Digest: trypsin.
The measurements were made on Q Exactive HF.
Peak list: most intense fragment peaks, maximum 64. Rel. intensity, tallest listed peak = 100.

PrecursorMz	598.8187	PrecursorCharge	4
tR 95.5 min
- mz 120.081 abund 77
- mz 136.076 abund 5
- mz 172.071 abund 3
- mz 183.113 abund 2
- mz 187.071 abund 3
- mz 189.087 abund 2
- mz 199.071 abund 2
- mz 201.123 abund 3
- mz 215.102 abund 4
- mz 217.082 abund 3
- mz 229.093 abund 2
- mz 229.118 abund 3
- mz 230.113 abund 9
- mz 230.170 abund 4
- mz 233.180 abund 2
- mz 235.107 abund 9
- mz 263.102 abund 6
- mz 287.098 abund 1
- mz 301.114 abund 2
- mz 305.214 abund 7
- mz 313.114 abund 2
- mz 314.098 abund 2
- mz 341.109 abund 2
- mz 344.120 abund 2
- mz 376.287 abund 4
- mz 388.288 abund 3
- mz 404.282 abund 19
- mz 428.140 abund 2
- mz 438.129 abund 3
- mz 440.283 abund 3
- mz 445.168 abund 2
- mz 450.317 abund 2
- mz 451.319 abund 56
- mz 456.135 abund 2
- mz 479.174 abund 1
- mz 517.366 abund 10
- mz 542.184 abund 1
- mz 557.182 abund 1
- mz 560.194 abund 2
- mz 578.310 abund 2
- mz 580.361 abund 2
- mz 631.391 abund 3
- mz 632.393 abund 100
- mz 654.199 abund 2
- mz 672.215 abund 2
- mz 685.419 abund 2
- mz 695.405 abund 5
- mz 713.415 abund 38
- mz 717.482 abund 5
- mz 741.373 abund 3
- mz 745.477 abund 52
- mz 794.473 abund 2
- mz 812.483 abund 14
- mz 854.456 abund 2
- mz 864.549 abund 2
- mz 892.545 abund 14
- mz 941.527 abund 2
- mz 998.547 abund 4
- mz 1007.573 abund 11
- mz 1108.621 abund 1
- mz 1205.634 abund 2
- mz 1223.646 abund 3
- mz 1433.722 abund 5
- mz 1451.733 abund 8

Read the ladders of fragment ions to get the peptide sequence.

With m/z 598.8187 and charge 4+, the precursor has a neutral mass of 2391.246 Da.

y ladder from the C-terminus, baseline water + proton = 19.018:
y1 451.319: +432.301 = K(+304.21)
y3 713.415: +262.096 = a mass that would fit D + F, or M + M
y4 812.483: +99.068 = V
y5 941.527: +129.044 = E
y6 998.547: +57.020 = G
MH+ - last y ion: 1393.71 = unidentified residues

Reading the b ions from the N-terminus, with a proton (1.007) as the start:
b1 404.282: +403.275 = V with the terminal +304.21
b2 517.366: +113.084 = L/I
b3 632.393: +115.027 = D
b4 745.477: +113.084 = L/I
b5 892.545: +147.068 = F
b6 1007.573: +115.028 = D
b7 1108.621: +101.048 = T
b8 1223.646: +115.025 = D
b? 1451.733: +228.087 = a mass that would fit M + P, or N + N

b 1223.646 plus y 998.547 differs from the neutral mass plus two protons by 171.07 = a mass that would fit G + N

The steps fix [TMTpro]-VLDLFDTD{171.07}GEV{262.096}K[TMTpro], where a mass stands for residues that they leave open. Read L as L or I.

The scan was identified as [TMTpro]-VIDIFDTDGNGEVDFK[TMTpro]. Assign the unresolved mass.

171.07 = GN (calculated 171.064)
262.096 = DF (calculated 262.095)
Whole peptide: calculated 2391.246 Da, measured 2391.246.

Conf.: high
Peak identities:
mz,ion
120.081,imm(F)
172.071,internal-GN
187.071,internal-GE
189.087,internal-DT-CO
199.071,internal-DT-H2O
201.123,internal-ID-CO
215.102,internal-VD
217.082,internal-DT
229.093,internal-GNG
229.118,internal-ID
235.107,internal-FD-CO
263.102,internal-FD
287.098,internal-DGN
301.114,internal-NGE
305.214,tag ion
344.120,internal-DGNG
376.287,a1
404.282,b1
451.319,y1
479.174,internal-FDTD
517.366,b2
632.393,b3
695.405,y3-H2O
713.415,y3
717.482,a4
745.477,b4
794.473,y4-H2O
812.483,y4
864.549,a5
892.545,b5
941.527,y5
998.547,y6
1007.573,b6
1108.621,b7
1205.634,b8-H2O
1223.646,b8
1433.722,b11-H2O
1451.733,b11